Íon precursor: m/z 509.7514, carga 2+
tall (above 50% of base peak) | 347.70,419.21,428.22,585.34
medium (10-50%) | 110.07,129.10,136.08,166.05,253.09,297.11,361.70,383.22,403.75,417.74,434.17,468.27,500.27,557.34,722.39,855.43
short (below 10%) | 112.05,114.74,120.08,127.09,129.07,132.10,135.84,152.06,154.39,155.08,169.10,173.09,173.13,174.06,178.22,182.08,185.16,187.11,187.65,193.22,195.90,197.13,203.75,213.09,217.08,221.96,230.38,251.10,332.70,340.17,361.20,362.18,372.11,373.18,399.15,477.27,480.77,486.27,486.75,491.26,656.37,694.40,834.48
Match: SERIVHDY
Chance of being right: 0.99
Not ruled out: n/a
Molecular formula: C44H67N13O15
Calculated mass: 1017.4880 Da
Mass error: +0.3 ppm
Explained intensity: 46%
Bonds covered: 6 of 7
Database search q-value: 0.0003
Organism: Homo sapiens
Neutral mass: 1017.488 Da
Order taken from the database: S1-E2
Matched peaks: 110.07: immonium H | 136.08: immonium Y | 182.08: y1 | 217.08: b2 | 253.09: int HD | 297.11: y2 | 361.70: b6++ | 373.18: b3 | 419.21: b7++ | 434.17: y3 | 486.27: b4 | 557.34: a5 | 585.34: b5 | 694.40: a6 | 722.39: b6

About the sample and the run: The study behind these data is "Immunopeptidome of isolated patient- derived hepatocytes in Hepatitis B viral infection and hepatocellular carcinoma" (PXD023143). The sample comes from Homo sapiens. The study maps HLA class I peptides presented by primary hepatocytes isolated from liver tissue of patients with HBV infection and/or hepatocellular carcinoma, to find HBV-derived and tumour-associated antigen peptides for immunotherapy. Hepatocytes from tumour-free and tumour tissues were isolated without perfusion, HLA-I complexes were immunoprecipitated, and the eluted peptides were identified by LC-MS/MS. Sample conditions: extract: HLA-I bound peptides (immunoprecipitation). Protease: none. Mass spectrometer: Orbitrap Fusion Lumos. Fragmentation method: HCD.